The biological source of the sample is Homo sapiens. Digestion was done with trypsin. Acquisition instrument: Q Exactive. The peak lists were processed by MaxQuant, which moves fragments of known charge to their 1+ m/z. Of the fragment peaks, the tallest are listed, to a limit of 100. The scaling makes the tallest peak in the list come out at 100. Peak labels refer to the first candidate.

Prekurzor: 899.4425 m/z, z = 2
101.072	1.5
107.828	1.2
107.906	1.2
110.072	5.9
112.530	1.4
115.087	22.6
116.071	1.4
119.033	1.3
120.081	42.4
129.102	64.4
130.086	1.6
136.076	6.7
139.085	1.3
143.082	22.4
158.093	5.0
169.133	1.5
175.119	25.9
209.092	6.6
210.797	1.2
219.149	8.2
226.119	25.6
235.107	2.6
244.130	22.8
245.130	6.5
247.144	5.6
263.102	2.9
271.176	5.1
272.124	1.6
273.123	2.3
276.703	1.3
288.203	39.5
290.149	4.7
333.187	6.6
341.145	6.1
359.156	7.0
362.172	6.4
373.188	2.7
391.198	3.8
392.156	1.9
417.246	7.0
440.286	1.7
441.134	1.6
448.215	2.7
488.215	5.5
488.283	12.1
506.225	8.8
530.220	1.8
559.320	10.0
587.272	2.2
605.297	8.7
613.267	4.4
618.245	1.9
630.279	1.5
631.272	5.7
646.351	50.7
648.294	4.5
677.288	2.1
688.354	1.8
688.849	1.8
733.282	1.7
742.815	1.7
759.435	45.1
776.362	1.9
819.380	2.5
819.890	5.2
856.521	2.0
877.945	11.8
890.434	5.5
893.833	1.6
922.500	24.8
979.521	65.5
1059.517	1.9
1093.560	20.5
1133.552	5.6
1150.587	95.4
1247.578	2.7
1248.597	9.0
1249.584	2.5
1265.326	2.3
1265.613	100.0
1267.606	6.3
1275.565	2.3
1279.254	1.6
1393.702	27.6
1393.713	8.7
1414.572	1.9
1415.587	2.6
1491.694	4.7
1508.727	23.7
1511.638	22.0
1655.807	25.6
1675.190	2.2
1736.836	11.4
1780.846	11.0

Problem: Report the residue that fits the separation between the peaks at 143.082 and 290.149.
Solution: The spacing comes out at 147.067. That corresponds to phenylalanine (F), residue mass 147.068.

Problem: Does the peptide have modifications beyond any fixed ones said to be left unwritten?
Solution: Yes. To report: carbamylation on the N-terminus.

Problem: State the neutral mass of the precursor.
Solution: Result 1796.870 Da; calc: (m/z − 1.00728) × 2.

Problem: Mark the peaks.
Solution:
y12+: 1265.613
y11+: 1150.587
y9+: 979.521
y6+: 646.351
y7+: 759.435
F immonium: 120.081
y2+: 288.203
y13+: 1393.702
y1+: 175.119
y15+: 1655.807
y8+: 922.500
y14+: 1508.727
internal DK: 244.130
a1+: 115.087
b1+: 143.082
y10+: 1093.560
y4+: 488.283
y5+: 559.320
y12-NH3+: 1248.597
internal FDKD: 506.225
internal DKD: 359.156
y3+: 417.246
Y immonium: 136.076
b5-NH3+: 631.272
y11-NH3+: 1133.552
parent-H2O++: 890.434
y15-NH3++: 819.890
y2-NH3+: 271.176
y1-NH3+: 158.093
b2+: 290.149
y14-NH3+: 1491.694
b5+: 648.294
internal FDK: 391.198
internal FD: 263.102
internal FD-CO: 235.107
internal GNGY: 392.156
y13-NH3++: 688.849
y13-H2O++: 688.354
internal AAE: 272.124

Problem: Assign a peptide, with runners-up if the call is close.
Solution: [Carbamyl]-VFDKDGNGYISAAELR
Probability: 90%

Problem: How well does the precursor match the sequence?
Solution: The error is +0.6 ppm, given a calculated m/z of 899.4419.

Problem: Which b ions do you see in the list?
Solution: b1, b2 and b5.

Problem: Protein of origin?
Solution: Calmodulin-1 (CALM1, P0DP23), residues 92 to 107.